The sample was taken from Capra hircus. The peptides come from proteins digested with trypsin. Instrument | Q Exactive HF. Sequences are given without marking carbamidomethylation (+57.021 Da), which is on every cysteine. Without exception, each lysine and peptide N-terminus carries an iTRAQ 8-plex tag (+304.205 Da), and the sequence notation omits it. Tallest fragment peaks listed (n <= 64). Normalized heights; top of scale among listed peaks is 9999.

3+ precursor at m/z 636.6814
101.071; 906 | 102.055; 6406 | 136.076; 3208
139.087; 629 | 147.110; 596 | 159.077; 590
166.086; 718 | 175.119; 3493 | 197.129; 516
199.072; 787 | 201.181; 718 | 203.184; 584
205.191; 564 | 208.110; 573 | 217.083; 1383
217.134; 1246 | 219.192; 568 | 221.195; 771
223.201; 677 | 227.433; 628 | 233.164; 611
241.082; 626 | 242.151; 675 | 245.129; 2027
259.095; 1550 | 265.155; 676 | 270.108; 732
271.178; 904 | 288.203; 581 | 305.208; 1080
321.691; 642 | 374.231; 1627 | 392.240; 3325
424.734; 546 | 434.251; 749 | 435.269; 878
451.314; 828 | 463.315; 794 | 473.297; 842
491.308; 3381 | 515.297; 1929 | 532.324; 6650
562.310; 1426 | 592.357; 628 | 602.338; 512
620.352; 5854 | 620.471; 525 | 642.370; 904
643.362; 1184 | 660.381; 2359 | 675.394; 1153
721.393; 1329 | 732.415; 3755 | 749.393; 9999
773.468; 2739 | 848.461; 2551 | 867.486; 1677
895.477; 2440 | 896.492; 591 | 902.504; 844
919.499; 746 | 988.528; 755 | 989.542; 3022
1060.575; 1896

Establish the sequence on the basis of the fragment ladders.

The precursor appears at m/z 636.6814 with charge 3+; its neutral mass is 1907.022 Da.

y ions read from the C-terminal end; the starting point is water plus a proton (19.018):
y1 175.119: +156.101 = R
y2 288.203: +113.084 = L/I
y3 435.269: +147.066 = F
y4 532.324: +97.055 = P
y5 660.381: +128.057 = Q
y6 773.468: +113.087 = L/I
y7 902.504: +129.036 = E
y8 989.542: +87.038 = S
y9 1060.575: +71.033 = A
Delta mass, final y ion to intact peptide (MH+): 847.45 = a gap, not read here

b-ion series, N-terminus onward, starting at 1.007 (a proton):
b1 392.240: +391.233 = S with the terminal +304.21
b2 491.308: +99.068 = V
b3 620.352: +129.044 = E
b4 749.393: +129.041 = E
b5 848.461: +99.068 = V
b6 919.499: +71.038 = A

The sequence assigned to this spectrum is SVEEVASELQPFLR, and its computed mass is 1907.031 Da. Note that the steps do not separate L from I.

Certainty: 0.99
Marked peaks: 175.119 [y(1)]; 288.203 [y(2)]; 435.269 [y(3)]; 532.324 [y(4)]; 660.381 [y(5)]; 773.468 [y(6)]; 902.504 [y(7)]; 989.542 [y(8)]; 1060.575 [y(9)]; 392.240 [b(1)]; 491.308 [b(2)]; 620.352 [b(3)]; 749.393 [b(4)]; 848.461 [b(5)]; 919.499 [b(6)]; 271.178 [y(2)-NH3]; 515.297 [y(4)-NH3]; 643.362 [y(5)-NH3]; 473.297 [b(2)-H2O]; 602.338 [b(3)-H2O]; 988.528 [b(7)-H2O]; 463.315 [a(2)]; 592.357 [a(3)]; 159.077 [int AS]; 199.072 [int SE-H2O]; 217.083 [int SE]; 217.134 [int PF-CO]; 242.151 [int LQ]; 245.129 [int PF]; 101.071 [Imm-Q]; 102.055 [Imm-E]; 305.208 [intact tag]